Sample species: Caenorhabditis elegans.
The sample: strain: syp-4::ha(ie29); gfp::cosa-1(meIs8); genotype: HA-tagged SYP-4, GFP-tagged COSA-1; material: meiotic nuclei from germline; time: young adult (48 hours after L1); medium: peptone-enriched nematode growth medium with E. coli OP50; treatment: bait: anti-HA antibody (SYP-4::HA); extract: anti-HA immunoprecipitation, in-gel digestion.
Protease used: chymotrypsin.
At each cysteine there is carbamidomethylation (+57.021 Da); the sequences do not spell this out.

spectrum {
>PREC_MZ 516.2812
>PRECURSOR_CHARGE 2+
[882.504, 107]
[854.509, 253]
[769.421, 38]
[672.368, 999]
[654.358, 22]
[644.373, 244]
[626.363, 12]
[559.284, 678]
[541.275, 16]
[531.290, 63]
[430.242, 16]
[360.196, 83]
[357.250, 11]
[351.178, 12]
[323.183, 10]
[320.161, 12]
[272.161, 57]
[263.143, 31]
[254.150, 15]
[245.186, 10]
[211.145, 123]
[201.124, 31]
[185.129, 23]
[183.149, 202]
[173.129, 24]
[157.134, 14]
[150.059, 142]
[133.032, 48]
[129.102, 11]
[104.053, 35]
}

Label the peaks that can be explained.
150.059 y1 | 263.143 y2 | 360.196 y3 | 430.242 b4 | 559.284 b5 | 672.368 b6 | 769.421 b7 | 882.504 b8 | 541.275 b5-H2O | 654.358 b6-H2O | 531.290 a5 | 644.373 a6 | 854.509 a8 | 183.149 int. LP-CO | 211.145 int. LP | 104.053 imm M

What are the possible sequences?
RSVSELPIM [99%]

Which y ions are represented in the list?
y1, y2 and y3.

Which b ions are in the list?
b4, b5, b6, b7 and b8.

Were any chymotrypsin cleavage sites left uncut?
No site was missed.